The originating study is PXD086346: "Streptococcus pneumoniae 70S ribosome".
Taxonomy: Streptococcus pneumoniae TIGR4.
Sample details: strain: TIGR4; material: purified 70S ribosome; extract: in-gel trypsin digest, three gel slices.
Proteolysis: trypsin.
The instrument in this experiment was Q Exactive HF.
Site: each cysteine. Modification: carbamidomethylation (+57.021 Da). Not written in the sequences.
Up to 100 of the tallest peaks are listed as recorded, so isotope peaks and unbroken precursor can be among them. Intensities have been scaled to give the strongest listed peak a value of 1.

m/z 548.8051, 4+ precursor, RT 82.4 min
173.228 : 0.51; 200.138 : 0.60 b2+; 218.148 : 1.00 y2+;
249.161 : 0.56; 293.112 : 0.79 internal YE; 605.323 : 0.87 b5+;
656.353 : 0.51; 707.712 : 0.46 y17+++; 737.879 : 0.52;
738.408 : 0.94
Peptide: AKYEILYIIRPNIEEEAK (prob. 60%); or another sequence or form (prob. 40%)